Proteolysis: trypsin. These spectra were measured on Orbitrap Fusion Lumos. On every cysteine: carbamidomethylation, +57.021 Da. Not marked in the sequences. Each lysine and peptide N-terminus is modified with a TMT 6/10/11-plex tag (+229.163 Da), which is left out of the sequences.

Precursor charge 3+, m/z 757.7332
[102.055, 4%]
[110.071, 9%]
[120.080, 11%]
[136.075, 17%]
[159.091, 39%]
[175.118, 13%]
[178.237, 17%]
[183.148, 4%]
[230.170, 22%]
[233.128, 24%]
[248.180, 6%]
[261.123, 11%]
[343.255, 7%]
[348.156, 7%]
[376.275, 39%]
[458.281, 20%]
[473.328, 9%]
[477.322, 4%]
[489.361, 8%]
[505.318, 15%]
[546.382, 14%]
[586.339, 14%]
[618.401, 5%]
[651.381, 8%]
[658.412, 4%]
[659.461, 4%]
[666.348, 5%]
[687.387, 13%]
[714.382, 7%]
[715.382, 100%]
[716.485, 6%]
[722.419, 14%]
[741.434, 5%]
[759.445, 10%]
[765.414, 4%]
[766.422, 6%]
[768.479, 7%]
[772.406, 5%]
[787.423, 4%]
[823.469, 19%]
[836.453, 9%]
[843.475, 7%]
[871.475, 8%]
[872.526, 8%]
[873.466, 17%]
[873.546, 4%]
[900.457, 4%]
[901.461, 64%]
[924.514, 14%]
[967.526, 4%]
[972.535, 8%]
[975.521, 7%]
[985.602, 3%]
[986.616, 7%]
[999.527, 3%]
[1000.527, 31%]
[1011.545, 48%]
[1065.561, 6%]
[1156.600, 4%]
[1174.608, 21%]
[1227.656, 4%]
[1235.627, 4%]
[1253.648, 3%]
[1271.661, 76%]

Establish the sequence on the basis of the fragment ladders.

The precursor's neutral mass is 2270.178 Da, given m/z 757.7332 and charge 3+.

y ions read from the C-terminal end; the starting point is water plus a proton (19.018):
y1 175.118: +156.100 = R
y ion 651.381: +476.263 = an unassigned stretch
y ion 722.419: +71.038 = A
y ion 823.469: +101.050 = T
y ion 924.514: +101.045 = T
y ion 1011.545: +87.031 = S
y ion 1174.608: +163.063 = Y
y ion 1271.661: +97.053 = P
Remainder from the last y ion to MH+: 999.52 = an unassigned stretch

In the b series, reading runs from the N-terminus and begins at a proton (1.007):
b1 343.255: +342.248 = L/I with the terminal +229.16
b2 458.281: +115.026 = D
b3 586.339: +128.058 = Q
b4 715.382: +129.043 = E
b5 901.461: +186.079 = W
b6 1000.527: +99.066 = V

Sequence with mass gaps: LDQEWVPYSTTA<476.263>R. L = Leu or Ile.

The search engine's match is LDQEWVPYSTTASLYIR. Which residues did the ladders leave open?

SLYI accounts for the 476.263 gap (calc. 476.263).
Whole peptide: calculated 2270.179 Da, measured 2270.178.

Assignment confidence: confident, 99%
Fragment annotation:
715.382  b4
1271.661  y11
901.461  b5
1011.545  y9
159.091  Imm-W
1000.527  b6
233.128  int PY-CO
230.170  whole tag
1174.608  y10
458.281  b2
823.469  y7
873.466  a5
136.075  Imm-Y
586.339  b3
924.514  y8
722.419  y6
175.118  y1
687.387  a4
261.123  int PY
972.535  a6
651.381  y5
348.156  int PYS
343.255  b1
1156.600  y10-H2O
102.055  Imm-E
1253.648  y11-H2O